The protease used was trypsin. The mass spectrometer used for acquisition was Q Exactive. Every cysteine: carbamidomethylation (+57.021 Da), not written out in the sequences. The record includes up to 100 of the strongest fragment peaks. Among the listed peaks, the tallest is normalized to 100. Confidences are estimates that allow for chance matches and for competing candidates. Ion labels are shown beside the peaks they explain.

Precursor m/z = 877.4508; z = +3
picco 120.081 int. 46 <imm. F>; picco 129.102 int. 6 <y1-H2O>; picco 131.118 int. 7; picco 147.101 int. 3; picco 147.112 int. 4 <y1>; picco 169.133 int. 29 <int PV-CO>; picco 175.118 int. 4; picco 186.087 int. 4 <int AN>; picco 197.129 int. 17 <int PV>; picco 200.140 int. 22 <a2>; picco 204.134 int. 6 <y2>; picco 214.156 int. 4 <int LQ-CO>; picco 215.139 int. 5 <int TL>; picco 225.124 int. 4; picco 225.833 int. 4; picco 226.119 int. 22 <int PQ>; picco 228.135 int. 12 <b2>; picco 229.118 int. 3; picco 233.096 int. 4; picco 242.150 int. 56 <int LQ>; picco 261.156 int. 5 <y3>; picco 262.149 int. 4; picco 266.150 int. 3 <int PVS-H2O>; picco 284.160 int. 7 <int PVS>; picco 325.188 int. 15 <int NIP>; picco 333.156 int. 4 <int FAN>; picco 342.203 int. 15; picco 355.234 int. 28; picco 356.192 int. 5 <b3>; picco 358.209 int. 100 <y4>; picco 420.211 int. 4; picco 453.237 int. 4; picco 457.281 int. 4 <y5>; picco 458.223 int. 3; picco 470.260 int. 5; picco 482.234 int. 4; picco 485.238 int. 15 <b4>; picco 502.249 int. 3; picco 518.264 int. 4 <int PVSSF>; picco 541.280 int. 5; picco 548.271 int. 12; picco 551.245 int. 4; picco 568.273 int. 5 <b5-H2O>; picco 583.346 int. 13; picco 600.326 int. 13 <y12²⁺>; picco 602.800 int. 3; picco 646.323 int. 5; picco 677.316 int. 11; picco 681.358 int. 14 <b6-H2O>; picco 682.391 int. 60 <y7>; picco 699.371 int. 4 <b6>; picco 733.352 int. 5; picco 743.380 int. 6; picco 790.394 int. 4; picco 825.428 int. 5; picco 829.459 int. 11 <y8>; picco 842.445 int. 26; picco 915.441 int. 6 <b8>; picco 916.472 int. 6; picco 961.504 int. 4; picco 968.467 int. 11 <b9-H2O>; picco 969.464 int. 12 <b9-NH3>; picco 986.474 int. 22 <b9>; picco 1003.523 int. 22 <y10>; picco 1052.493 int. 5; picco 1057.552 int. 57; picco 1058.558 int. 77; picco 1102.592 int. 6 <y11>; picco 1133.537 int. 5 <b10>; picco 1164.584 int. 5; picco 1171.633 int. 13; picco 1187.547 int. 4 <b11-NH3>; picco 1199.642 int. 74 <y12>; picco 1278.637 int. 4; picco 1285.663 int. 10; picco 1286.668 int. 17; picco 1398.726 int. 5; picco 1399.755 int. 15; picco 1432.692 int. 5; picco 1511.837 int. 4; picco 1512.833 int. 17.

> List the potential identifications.
NLQETLTDAFANIPVSSFPQVPGGK, confident, 99%

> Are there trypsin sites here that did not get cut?
No missed sites.